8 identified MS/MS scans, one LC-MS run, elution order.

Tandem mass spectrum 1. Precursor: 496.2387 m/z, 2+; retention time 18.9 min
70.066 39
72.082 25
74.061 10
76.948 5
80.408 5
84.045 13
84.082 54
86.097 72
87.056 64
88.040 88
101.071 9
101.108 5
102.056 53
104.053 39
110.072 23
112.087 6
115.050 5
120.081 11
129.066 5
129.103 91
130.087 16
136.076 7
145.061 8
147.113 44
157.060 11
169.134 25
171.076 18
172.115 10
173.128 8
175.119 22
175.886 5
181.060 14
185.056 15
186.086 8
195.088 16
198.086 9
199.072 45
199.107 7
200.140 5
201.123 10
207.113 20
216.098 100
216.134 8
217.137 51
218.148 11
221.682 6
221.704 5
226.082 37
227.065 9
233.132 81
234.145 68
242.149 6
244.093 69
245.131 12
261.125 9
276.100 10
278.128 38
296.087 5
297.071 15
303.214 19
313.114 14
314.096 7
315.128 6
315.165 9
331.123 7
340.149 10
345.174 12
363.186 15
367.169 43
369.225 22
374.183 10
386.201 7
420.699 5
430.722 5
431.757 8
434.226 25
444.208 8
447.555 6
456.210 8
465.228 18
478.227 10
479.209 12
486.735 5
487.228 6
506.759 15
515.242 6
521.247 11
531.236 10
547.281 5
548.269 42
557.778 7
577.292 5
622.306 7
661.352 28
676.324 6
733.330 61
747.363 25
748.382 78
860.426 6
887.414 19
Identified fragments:
ion	m/z
y1 +K	147.113
y2 +S	234.145
y3 +E	363.186
y4 +A	434.226
y5 +N	548.269
y6 +L	661.352
y7 +S	748.382
b2 +NE	244.093
b3 +S	331.123
b4 +L	444.208
y1-H2O	129.103
y1-NH3	130.087
y2-H2O	216.134
y3-H2O	345.174
y5-NH3	531.236
b2-H2O	226.082
b2-NH3	227.065
b3-H2O	313.114
b3-NH3	314.096
a1	87.056
a2	216.098
prec-H2O++	487.228
int. NAE	315.128
int. SLN	315.165
int. SLNA	386.201
imm. E-H2O	84.045
imm. K-NH3	84.082
imm. L/I	86.097
imm. K	101.108
imm. E	102.056
Sequences that fit: {"NESLNAESK": 0.99}
Mass error: +1.1 ppm
Protein's organism: Homo sapiens
Observed mass: 990.463 Da
Order not shown by the fragments: N1-E2

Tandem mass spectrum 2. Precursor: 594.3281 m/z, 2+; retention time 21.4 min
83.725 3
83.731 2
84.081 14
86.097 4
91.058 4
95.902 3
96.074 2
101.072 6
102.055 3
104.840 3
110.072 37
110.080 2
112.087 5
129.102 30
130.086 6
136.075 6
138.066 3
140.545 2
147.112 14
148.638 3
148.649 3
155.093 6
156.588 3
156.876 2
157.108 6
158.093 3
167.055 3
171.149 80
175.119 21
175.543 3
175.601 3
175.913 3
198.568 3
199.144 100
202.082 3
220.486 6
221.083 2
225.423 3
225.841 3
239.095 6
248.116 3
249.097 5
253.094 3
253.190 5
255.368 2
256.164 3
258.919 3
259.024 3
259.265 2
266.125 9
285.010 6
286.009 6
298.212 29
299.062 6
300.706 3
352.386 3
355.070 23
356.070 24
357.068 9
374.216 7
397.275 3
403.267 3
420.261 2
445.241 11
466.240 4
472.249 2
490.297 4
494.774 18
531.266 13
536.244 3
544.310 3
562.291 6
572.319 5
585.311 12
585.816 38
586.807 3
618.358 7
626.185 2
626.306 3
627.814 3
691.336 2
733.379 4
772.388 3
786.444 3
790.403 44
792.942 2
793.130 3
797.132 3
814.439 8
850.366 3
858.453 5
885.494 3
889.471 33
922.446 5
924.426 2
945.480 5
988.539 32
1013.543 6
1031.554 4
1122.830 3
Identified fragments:
ion	m/z
y1 +R	175.119
y3 +AQ	374.216
y6 +STE	691.336
y10	1031.554
b8	814.439
b9 +A	885.494
b10 +Q	1013.543
y1-H2O	157.108
y1-NH3	158.093
a8	786.444
prec-NH3++	585.816
imm. L/I	86.097
imm. Q	101.072
imm. E	102.055
imm. R-NH3	112.087
Sequences that fit: {"RLGVASTEAQR": 0.90}
Mass error: -0.2 ppm
Protein's organism: Homo sapiens
Observed mass: 1186.642 Da
Order not shown by the fragments: L2-A5, S6-E8

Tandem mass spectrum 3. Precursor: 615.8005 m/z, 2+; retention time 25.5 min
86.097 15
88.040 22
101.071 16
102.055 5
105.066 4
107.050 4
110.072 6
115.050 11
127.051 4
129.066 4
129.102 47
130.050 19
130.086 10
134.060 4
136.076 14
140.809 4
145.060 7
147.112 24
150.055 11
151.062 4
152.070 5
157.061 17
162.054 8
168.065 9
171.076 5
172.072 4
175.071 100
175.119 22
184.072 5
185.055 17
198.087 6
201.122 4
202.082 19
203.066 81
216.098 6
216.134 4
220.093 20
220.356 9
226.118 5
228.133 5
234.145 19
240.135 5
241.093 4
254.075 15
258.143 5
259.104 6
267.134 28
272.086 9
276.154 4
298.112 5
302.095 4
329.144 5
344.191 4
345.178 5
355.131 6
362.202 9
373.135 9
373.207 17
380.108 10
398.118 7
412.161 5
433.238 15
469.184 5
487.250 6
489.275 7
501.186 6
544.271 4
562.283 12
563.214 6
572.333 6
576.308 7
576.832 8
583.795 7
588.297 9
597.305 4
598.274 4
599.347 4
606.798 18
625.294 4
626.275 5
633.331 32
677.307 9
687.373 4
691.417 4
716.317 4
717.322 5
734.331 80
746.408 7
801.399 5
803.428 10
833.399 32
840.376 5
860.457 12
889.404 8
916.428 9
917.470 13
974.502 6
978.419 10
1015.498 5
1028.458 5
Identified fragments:
ion	m/z
y1 +K	147.112
y2 +E	276.154
y3 +P	373.207
y4 +N	487.250
y5 +T	588.297
y8 +DNV	916.428
y9 +V	1015.498
b2 +QS	216.098
y1-H2O	129.102
y1-NH3	130.086
y2-H2O	258.143
b2-H2O	198.087
b6-H2O	625.294
b6-NH3	626.275
b8-H2O	840.376
a1	101.071
prec-H2O++	606.798
imm. D	88.040
imm. E	102.055
Sequences that fit: {"QSVDNVTNPEK": 0.90}
Mass error: -1.9 ppm
Protein's organism: Homo sapiens
Observed mass: 1229.586 Da
Order not shown by the fragments: Q1-S2, D4-V6

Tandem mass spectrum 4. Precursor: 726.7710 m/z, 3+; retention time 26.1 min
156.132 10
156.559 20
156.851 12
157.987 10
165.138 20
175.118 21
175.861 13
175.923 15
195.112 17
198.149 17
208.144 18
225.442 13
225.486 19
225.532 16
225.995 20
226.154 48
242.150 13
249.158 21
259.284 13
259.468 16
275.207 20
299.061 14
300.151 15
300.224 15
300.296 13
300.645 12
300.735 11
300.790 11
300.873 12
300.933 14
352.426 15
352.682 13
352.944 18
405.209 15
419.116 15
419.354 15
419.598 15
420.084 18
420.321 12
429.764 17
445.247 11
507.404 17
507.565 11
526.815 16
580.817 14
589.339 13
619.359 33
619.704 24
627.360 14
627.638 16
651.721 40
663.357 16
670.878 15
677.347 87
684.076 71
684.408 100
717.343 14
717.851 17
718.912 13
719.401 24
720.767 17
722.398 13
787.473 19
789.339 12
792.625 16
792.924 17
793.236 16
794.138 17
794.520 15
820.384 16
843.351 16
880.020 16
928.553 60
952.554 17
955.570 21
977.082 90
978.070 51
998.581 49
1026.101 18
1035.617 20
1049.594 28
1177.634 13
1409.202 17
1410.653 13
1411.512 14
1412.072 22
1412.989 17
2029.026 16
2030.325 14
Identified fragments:
ion	m/z
y2 +KK	275.207
y9	998.581
y17++	880.020
y18++ +P	928.553
y19++ +P	977.082
y19+++	651.721
y20+++ +P	684.076
b2 +KP	226.154
b8	787.473
b10 +PA	955.570
b11++ +P	526.815
b19++	952.554
b2-H2O	208.144
prec-H2O+++	720.767
y20+++ isotope	684.408
Sequences that fit: {"KPPPPAKAPAPKPELIAAEKK": 0.90}
Mass error: -1.1 ppm
Protein's organism: Homo sapiens
Observed mass: 2177.291 Da
Order not shown by the fragments: P5-A8, P9-A10, P13-E19

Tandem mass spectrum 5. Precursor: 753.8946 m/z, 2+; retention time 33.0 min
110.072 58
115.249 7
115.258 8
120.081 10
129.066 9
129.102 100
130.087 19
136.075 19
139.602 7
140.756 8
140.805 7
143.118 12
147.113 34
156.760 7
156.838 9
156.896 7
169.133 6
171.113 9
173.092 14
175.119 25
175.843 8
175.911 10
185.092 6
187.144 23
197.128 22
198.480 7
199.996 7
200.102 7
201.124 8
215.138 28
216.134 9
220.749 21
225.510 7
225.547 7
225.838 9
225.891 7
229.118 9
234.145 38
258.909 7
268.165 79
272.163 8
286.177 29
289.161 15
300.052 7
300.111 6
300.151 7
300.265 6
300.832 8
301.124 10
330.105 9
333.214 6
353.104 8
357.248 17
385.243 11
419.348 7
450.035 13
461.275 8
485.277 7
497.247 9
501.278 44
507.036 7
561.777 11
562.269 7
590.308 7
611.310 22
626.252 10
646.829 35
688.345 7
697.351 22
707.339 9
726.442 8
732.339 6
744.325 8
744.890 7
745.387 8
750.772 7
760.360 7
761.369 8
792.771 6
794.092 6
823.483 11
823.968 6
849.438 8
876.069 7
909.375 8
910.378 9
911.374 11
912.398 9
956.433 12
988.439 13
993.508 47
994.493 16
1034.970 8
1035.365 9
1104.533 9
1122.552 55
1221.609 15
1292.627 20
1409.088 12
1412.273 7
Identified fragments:
ion	m/z
y1 +K	147.113
y2 +S	234.145
y4 +NI	461.275
y5 +E	590.308
y7 +MK	849.438
y9 +GS	993.508
y9++	497.247
y10 +E	1122.552
y10++	561.777
y11 +V	1221.609
y11++	611.310
y12 +A	1292.627
y12++	646.829
y13++ +T	697.351
b2 +LT	215.138
b3 +A	286.177
b4 +V	385.243
y1-H2O	129.102
y1-NH3	130.087
y2-H2O	216.134
y10-H2O	1104.533
y13-H2O++	688.345
b2-H2O	197.128
b3-H2O	268.165
a2	187.144
a4	357.248
prec-H2O++	744.890
prec-NH3++	745.387
int. AV-CO	143.118
int. AV	171.113
int. TA	173.092
int. IS	201.124
int. VE	229.118
Sequences that fit: {"LTAVEGSMKENISK": 0.99}
Mass error: -0.9 ppm
Protein's organism: Homo sapiens
Observed mass: 1505.775 Da
Order not shown by the fragments: G6-S7, M8-K9, N11-I12

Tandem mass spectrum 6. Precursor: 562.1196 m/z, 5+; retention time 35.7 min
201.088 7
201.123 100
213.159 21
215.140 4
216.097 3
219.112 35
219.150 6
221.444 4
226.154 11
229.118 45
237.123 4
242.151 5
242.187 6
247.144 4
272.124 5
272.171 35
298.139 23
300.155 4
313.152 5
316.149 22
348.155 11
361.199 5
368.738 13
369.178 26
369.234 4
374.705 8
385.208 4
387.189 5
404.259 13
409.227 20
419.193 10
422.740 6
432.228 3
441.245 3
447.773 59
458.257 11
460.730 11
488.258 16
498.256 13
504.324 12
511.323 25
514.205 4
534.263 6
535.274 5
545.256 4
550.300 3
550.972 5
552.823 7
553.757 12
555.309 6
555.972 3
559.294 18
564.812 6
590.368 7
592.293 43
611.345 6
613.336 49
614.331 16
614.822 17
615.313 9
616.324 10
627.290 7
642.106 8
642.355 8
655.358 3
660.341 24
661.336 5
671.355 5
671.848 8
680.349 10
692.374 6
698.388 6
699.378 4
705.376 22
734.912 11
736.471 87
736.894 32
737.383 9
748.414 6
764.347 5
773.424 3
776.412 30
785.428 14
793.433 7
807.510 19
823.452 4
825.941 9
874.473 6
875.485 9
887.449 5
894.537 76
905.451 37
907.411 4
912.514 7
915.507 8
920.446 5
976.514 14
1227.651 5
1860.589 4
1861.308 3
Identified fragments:
ion	m/z
y6	785.428
y9++ +SQK	564.812
y10++ +P	613.336
y10+++	409.227
y12++ +GL	698.388
y15++ +PSA	825.941
y15+++	550.972
y23+++	823.452
b2 +LK	242.187
b15++	734.912
y5-NH3	671.355
Sequences that fit: {"LKPPTLIHGQAPSAGLPSQKPKEQQR": 0.90}
Mass error: +0.1 ppm
Protein's organism: Homo sapiens
Observed mass: 2805.562 Da
Order not shown by the fragments: L1-K2, P4-A11, P12-A14, S18-K20, P21-R26
Further peaks fit a co-eluting peptide: DISAPKPGPLK [z=2] - b2 229.118, b3 316.149, b4 387.189, y5 511.323, y7 736.471, y8 807.510, y9 894.537

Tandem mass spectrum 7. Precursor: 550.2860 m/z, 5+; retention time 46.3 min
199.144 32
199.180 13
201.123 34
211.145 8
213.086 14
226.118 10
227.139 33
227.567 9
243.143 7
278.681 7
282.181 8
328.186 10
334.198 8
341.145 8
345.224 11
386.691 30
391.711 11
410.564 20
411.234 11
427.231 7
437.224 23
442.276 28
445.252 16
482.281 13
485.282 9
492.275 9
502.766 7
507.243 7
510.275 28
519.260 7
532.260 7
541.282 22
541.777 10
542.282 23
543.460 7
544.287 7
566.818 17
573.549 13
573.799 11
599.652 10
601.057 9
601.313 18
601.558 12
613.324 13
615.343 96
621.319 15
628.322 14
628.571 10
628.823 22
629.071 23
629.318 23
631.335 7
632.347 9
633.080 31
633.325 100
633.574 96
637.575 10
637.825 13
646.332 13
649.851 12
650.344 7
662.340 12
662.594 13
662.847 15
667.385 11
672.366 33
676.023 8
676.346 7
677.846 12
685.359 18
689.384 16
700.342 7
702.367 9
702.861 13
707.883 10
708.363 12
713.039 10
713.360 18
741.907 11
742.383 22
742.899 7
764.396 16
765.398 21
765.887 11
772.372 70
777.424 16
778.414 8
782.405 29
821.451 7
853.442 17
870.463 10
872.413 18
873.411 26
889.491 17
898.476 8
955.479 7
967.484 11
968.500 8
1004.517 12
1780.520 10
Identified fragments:
ion	m/z
y3 +GLR	345.224
y4 +H	482.281
y5 +M	613.324
y7 +KE	870.463
y8++ +I	492.275
y10++ +EE	621.319
y11++ +K	685.359
y12++ +L	741.907
y13++ +A	777.424
y15++ +NQ	898.476
y16+++ +V	632.347
y17+++ +M	676.023
y19+++ +HQ	764.396
b2 +TV	201.123
y7-NH3	853.442
y17-H2O++	1004.517
Sequences that fit: {"TVQQHQMVNQALKEEIKEMHGLR": 0.90}
Mass error: -2.6 ppm
Protein's organism: Homo sapiens
Observed mass: 2746.394 Da
Order not shown by the fragments: T1-V2, H5-Q6, N9-Q10, K17-E18, G21-R23

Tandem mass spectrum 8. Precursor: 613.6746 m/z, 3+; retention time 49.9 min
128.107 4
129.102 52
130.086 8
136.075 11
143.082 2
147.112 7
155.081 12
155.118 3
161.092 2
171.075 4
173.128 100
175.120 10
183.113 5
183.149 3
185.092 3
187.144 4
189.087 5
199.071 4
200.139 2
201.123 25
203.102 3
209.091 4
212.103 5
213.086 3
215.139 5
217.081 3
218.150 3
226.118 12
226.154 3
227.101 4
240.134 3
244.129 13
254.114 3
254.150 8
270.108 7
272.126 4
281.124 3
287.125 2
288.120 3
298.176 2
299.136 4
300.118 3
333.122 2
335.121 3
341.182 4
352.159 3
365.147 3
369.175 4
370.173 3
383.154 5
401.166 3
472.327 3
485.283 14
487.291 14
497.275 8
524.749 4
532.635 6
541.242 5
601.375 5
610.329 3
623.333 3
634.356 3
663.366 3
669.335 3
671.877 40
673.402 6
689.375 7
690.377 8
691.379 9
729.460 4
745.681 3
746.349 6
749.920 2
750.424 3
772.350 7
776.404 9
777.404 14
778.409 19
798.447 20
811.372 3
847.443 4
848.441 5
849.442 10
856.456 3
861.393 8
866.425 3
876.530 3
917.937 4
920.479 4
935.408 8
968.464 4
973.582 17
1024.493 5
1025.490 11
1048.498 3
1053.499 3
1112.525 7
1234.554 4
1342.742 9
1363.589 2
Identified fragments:
ion	m/z
y1 +R	175.120
y4 +ALL	472.327
y5 +E	601.375
y6 +K	729.460
y7 +F	876.530
y8 +P	973.582
y8++	487.291
y12	1342.742
y12++	671.877
y14++ +GV	749.920
y15++ +P	798.447
y15+++	532.635
b2 +KD	244.129
b3 +P	341.182
b5 +GV	497.275
b9	866.425
b15++	776.404
y12-NH3++	663.366
y16-NH3++	847.443
b2-H2O	226.118
b2-NH3	227.101
b5-H2O++	240.134
int. PGV	254.150
int. DPG	270.108
int. PNS-H2O	281.124
int. PNS	299.136
int. DPGV	369.175
int. PNSA	370.173
y14++ isotope	750.424
Sequences that fit: {"KDPGVPNSAPFKEALLR": 0.99}
Mass error: -1.7 ppm
Protein's organism: Homo sapiens
Observed mass: 1838.002 Da
Order not shown by the fragments: K1-D2, G4-V5, P6-A9, A14-L15
Further peaks fit a co-eluting peptide: SLESTTLTEKEGEIYCKGCYAK [z=4] - y1 147.112, b2 201.123, y2 218.150, y5 541.242, y6 669.335, y7 772.350, y8 935.408, y9 1048.498, y11 1234.554

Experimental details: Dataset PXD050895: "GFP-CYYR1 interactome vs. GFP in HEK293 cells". Sample organism: Homo sapiens. Recorded for this sample: strain: HEK293; material: cell lysate; extract: GFP-Trap affinity pull-down. Proteins were cut into peptides with trypsin. For these measurements the instrument was Q Exactive HF-X and fragmentation was done by HCD.